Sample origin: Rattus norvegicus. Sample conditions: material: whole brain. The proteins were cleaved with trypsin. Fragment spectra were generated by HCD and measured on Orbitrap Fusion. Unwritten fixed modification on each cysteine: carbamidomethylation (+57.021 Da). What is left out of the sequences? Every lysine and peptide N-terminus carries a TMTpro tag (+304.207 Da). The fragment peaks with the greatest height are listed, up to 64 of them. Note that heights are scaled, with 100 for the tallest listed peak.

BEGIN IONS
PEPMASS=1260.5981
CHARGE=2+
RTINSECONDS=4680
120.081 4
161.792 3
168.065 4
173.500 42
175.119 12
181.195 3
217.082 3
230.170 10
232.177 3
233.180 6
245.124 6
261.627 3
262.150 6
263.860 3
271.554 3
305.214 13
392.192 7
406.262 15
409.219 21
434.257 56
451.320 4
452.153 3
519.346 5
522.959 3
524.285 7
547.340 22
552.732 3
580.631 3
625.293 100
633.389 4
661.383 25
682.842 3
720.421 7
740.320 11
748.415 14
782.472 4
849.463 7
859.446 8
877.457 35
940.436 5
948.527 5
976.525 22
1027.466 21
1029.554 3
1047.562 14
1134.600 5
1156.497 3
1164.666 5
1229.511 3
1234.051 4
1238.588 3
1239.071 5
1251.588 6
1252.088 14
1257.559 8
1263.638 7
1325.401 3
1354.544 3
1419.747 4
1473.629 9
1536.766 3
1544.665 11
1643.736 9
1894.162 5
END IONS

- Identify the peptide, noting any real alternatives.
  ELNSEVASETESTVDSEFSR
Conf.: firm, 99%

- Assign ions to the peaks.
  - 175.119: y(1)
- 262.150: y(2)
- 409.219: y(3)
- 625.293: y(5)
- 740.320: y(6)
- 940.436: y(8)
- 1027.466: y(9)
- 1257.559: y(11)
- 1473.629: y(13)
- 1544.665: y(14)
- 1643.736: y(15)
- 434.257: b(1)
- 547.340: b(2)
- 661.383: b(3)
- 748.415: b(4)
- 877.457: b(5)
- 976.525: b(6)
- 1047.562: b(7)
- 1134.600: b(8)
- 1263.638: b(9)
- 245.124: y(2)-NH3
- 392.192: y(3)-NH3
- 859.446: b(5)-H2O
- 1029.554: b(7)-H2O
- 406.262: a(1)
- 519.346: a(2)
- 633.389: a(3)
- 720.421: a(4)
- 849.463: a(5)
- 948.527: a(6)
- 1251.588: parent-H2O^2+
- 1252.088: parent-NH3^2+
- 217.082: internal-SE
- 120.081: immonium F
- 305.214: cleaved tag

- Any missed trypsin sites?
  There are none.